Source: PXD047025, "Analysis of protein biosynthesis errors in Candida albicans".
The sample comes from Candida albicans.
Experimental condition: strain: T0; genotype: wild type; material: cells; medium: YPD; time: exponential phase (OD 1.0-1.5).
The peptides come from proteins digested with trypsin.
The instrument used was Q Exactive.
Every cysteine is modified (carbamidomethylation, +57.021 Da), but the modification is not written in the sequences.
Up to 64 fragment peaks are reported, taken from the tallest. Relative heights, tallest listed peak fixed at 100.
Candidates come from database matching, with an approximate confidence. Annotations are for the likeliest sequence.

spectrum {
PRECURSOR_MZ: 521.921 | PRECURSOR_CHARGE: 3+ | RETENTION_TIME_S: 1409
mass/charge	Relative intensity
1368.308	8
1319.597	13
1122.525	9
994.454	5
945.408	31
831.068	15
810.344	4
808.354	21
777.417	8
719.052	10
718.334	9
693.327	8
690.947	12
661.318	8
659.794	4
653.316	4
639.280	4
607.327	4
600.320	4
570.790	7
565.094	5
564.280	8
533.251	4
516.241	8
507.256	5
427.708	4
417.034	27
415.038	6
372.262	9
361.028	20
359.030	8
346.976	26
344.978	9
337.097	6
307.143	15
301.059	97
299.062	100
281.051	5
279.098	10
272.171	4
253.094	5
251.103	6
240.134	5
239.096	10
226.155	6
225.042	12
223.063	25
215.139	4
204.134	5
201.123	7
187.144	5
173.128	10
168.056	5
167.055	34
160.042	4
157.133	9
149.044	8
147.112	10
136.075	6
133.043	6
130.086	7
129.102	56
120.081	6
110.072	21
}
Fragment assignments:
y1: 147.112
y2: 307.143
y4: 507.256
y5: 564.280
y6: 693.327
y7: 808.354
y8: 945.408
y12^2: 718.334
y1-H2O: 129.102
y1-NH3: 130.086
b7-NH3^2: 427.708
parent-NH3^3: 516.241
Imm-H: 110.072
Imm-C(cam): 133.043
Imm-Y: 136.075
Assignment: KDYLVHDEGSICK
Assignment confidence: high, 99%
Runners-up: -
Modifications: only the fixed ones
Monoisotopic mass: 1562.7399 Da
Matched intensity: 26%
Organism: Candida albicans
Neutral mass: 1562.741 Da
Residues whose order the peaks leave open: D2-V5, S10-I11